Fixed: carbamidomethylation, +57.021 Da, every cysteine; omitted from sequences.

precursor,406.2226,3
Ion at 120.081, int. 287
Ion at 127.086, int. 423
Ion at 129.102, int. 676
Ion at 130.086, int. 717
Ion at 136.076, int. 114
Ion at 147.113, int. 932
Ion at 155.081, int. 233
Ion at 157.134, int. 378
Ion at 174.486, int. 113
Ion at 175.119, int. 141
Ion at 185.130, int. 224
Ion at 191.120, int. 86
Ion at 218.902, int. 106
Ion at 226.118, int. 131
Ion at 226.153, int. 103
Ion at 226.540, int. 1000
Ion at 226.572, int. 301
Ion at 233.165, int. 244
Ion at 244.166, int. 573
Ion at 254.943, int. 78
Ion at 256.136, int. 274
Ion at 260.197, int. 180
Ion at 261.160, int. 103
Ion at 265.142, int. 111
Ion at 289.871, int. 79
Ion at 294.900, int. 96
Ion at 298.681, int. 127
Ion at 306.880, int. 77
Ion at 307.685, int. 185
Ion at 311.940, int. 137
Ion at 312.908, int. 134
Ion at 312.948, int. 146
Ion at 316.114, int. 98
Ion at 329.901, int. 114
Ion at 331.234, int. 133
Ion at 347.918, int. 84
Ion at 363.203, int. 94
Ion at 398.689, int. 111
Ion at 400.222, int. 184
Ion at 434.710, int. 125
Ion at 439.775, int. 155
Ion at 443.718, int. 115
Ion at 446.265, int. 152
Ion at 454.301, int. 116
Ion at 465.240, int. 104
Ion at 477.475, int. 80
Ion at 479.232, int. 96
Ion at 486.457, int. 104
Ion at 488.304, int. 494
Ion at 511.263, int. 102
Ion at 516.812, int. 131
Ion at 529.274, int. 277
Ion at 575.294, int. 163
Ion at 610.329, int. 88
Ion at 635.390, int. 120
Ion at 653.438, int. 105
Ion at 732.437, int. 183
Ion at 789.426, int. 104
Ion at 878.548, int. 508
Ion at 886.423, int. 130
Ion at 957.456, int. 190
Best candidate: ERKDLEDALK
Probability correct: 0.99
Next best: nothing close
Molecular formula: C51H89N15O19 | Monoisotopic mass: 1215.6459 Da | Precursor mass error: +0.0 ppm | Intensity explained: 36% | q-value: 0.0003 | Neutral mass: 1215.646 Da | Order taken from the database: E1-D4
Peaks accounted for: y1-H2O at 129.102, y1-NH3 at 130.086, y1 at 147.113, b4-H2O 2+ at 256.136, y2 at 260.197, b4 2+ at 265.142, int EDA at 316.114, y3 at 331.234, parent-H2O 3+ at 400.222, b7-H2O 2+ at 434.710, b7 2+ at 443.718, y4 at 446.265, b8 2+ at 479.232, b4-H2O at 511.263, b4 at 529.274, y5 at 575.294, b7 at 886.423, b8 at 957.456

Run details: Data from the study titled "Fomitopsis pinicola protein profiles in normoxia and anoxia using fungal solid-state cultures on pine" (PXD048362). Origin (species): Fomitopsis pinicola. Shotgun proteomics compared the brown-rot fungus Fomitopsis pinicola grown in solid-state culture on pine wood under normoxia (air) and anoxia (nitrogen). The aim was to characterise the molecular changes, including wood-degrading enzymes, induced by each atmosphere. Proteolytic enzyme: trypsin. The mass spectrometer was Orbitrap Exploris 480.